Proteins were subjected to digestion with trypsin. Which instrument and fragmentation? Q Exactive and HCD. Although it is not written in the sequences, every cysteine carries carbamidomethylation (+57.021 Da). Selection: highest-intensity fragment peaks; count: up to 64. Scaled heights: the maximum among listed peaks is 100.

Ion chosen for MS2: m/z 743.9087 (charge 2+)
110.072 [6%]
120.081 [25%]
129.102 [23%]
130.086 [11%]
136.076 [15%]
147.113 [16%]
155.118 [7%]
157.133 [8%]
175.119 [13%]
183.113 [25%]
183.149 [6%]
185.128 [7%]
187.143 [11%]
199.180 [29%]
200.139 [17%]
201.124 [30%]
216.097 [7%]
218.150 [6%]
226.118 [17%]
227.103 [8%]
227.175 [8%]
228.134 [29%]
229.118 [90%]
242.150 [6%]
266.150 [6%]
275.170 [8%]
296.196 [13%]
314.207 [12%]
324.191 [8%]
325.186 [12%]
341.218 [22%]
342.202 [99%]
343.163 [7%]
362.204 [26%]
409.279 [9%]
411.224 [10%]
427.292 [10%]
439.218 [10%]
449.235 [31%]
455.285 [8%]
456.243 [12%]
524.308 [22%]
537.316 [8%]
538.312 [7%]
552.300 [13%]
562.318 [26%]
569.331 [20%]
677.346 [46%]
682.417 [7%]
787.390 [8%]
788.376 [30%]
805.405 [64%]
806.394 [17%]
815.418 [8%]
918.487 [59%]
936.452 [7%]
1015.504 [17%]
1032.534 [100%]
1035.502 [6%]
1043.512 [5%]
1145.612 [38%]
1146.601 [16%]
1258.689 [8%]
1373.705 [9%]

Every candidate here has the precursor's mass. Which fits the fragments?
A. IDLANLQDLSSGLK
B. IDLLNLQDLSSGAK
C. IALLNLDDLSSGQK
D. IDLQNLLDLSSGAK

IDLLNLQDLSSGAK, choice B.

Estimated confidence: near certain, 99%
Labelled peaks: 147.113: y1, 218.150: y2, 275.170: y3, 362.204: y4, 449.235: y5, 562.318: y6, 677.346: y7, 805.405: y8, 918.487: y9, 1032.534: y10, 1145.612: y11, 1258.689: y12, 229.118: b2, 342.202: b3, 455.285: b4, 569.331: b5, 682.417: b6, 129.102: y1-H2O, 130.086: y1-NH3, 200.139: y2-H2O, 787.390: y8-H2O, 788.376: y8-NH3, 1015.504: y10-NH3, 324.191: b3-H2O, 552.300: b5-NH3, 201.124: a2, 314.207: a3, 427.292: a4, 199.180: int LL-CO, 216.097: int SGA, 227.175: int LL, 228.134: int LN, 242.150: int LQ, 341.218: int LLN, 456.243: int DLLN